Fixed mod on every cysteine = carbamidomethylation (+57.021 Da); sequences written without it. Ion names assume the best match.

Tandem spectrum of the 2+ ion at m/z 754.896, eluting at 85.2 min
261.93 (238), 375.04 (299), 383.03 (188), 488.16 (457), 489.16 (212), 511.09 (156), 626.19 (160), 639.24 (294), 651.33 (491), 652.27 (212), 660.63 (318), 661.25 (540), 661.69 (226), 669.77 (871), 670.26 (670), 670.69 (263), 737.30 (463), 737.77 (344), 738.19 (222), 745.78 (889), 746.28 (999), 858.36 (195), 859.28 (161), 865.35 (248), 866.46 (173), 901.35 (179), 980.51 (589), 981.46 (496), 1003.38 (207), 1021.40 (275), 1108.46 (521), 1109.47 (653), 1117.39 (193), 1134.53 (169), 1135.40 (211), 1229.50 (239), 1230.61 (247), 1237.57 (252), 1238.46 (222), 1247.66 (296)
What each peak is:
m/z 261.93: y2+ +DK
m/z 375.04: y3+ +L
m/z 488.16: y4+ +L
m/z 651.33: y5+ +Y
m/z 865.35: y7+ +IT
m/z 980.51: y8+ +D
m/z 1108.46: y9+ +Q
m/z 1237.57: y10+ +E
m/z 669.77: y11++ +T
m/z 858.36: b8+
m/z 1021.40: b9+ +Y
m/z 1134.53: b10+ +L
m/z 1247.66: b11+ +L
m/z 383.03: b4-H2O+
m/z 511.09: b5-H2O+
m/z 626.19: b6-H2O+
m/z 1003.38: b9-H2O+
m/z 1117.39: b10-NH3+
m/z 1229.50: b11-H2O+
m/z 1230.61: b11-NH3+
m/z 746.28: parent-H2O++
m/z 652.27: y5+ 13C
m/z 866.46: y7+ 13C
m/z 1238.46: y10+ 13C
Call: GLTEQDITYLLDK [99%]
PTMs: none | Formula: C67H109N15O24 | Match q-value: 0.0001 | Measured neutral mass: 1507.777 Da

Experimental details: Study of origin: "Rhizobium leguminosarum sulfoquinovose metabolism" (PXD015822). The sample derives from Rhizobium cf. leguminosarum. Recorded for this sample: material: whole cell lysate; treatment: sulfoquinovose. Digested with trypsin. MS2 spectra: CID, acquired on LTQ Orbitrap Elite. Fragment masses are of low resolution, good to about 0.5 m/z.